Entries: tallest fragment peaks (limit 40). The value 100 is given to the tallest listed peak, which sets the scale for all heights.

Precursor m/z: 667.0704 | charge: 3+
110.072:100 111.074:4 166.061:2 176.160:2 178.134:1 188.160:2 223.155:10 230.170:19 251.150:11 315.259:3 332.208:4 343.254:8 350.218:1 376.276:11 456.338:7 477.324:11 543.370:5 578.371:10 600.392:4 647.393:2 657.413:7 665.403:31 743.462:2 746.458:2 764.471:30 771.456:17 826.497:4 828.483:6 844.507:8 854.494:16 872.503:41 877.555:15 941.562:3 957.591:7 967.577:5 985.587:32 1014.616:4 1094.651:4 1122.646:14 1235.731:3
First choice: (tmt)-LLSGGNTLHLVSTTK(tmt)
Confidence: 99%
PTMs: a TMT 6/10/11-plex tag on the N-terminus and a TMT 6/10/11-plex tag on K15
Theoretical neutral mass: 1998.1879 Da
Mass error: +0.7 ppm
From protein: Apolipoprotein B-100 (APOB, P04114)
Location: 935-949
Taxon: Homo sapiens
Observed mass: 1998.189 Da
Stretches of unproven order: none
Identified fragments:
H immonium: 110.072
H immonium iso1: 111.074
int LH-CO: 223.155
intact tag: 230.170
int LH: 251.150
a1: 315.259
b1: 343.254
int HLV: 350.218
y1: 376.276
b2: 456.338
y2: 477.324
b3: 543.370
y3: 578.371
b4: 600.392
y4-H2O: 647.393
b5: 657.413
y4: 665.403
a6: 743.462
y5-H2O: 746.458
y5: 764.471
b6: 771.456
a7: 844.507
b7-H2O: 854.494
b7: 872.503
y6: 877.555
a8: 957.591
b8-H2O: 967.577
b8: 985.587
y7: 1014.616
a9: 1094.651
b9: 1122.646
b10: 1235.731

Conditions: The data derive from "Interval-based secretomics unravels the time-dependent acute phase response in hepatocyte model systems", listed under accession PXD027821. In terms of species, the sample is from Homo sapiens. The sample: material: secretome (cell culture supernatant). Enzyme: trypsin. The data come from Q Exactive.